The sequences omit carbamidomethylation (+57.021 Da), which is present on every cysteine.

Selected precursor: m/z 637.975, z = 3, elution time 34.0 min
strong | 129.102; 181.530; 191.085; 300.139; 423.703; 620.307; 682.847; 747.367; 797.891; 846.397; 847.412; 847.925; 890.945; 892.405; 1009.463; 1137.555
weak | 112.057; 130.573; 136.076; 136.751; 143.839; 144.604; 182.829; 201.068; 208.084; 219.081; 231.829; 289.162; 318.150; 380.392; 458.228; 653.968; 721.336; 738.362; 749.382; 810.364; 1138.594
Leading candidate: MSVTEGGIKYPETTEGGR
ID confidence: high, 99%
Alternative assignments: none
PTMs: none
Elemental formula: C80H130N22O30S
Theoretical neutral mass: 1910.9044 Da
Share of listed intensity explained: 62%
Backbone bonds with an ion: 10 of 17
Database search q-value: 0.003
Observed mass: 1910.903 Da
Residues the ladder does not order: G6-I8, P11-E12, T13-E15, G16-R18
Fragment assignments: 136.076 imm Y, 191.085 a2, 201.068 b2-H2O, 219.081 b2, 289.162 y3, 300.139 b3-H2O, 318.150 b3, 423.703 y8²⁺, 620.307 y6, 682.847 y13²⁺, 738.362 y14-H2O²⁺, 747.367 y14²⁺, 797.891 y15²⁺, 846.397 y8, 890.945 y17²⁺, 1009.463 y9, 1137.555 y10

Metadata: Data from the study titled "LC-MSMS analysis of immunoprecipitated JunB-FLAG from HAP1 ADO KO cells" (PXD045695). The biological material was derived from Homo sapiens. Sample details: strain: HAP1; material: cells; genotype: ADO knockout, transfected with JUNB-FLAG plasmid; health: chronic myelogenous leukemia derived cell line; treatment: non-targeting control siRNA; dose: 25 nM siRNA; medium: IMDM; extract: JUNB-FLAG immunoprecipitation (Flag-Trap), Arg-C digest. Precursors were fragmented using HCD; instrument: Orbitrap Eclipse.